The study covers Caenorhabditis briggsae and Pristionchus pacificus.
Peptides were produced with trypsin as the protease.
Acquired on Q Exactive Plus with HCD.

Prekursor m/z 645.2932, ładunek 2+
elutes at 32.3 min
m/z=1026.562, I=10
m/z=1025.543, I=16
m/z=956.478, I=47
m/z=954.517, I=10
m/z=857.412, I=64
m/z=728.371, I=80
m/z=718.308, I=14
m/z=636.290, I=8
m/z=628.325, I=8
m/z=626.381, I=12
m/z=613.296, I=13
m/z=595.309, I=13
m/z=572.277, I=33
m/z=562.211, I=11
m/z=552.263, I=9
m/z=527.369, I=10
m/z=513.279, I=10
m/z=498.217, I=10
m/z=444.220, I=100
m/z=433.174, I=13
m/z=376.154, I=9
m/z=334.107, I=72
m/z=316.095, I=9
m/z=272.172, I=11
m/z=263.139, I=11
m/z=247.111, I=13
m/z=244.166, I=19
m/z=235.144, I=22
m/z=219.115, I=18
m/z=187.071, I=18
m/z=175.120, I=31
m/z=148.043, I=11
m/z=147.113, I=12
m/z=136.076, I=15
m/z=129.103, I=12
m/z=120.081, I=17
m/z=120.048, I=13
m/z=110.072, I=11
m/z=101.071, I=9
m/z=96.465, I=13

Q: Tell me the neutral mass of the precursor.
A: M = (m/z − 1.00728) × 2 = 1288.572 Da.

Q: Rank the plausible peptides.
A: GEM[+15.9949]VEGVQPGDR, probability 0.99

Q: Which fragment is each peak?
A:
175.120,y1
444.220,y4
572.277,y5
728.371,y7
857.412,y8
956.478,y9
552.263,y10^2
187.071,b2
334.107,b3
433.174,b4
562.211,b5
718.308,b7
316.095,b3-H2O
498.217,b5-CH4SO
613.296,precursor-CH4SO^2
636.290,precursor-H2O^2
219.115,M[+15.9949]V-CO internal
247.111,M[+15.9949]V internal
376.154,EM[+15.9949]V internal
101.071,Q immonium

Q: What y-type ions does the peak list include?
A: y1, y4, y5, y7, y8, y9 and y10.

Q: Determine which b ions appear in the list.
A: b2, b3, b4, b5 and b7.

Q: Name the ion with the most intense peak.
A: m/z 444.220, ion y4, the last 4 residues (PGDR), charge 1+.

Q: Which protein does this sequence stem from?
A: DNA replication licensing factor MCM6 (WBGene00108066, A0A2A6CZ35, Pristionchus pacificus), residues 335 to 346; it is shared, with other genes numbering 1.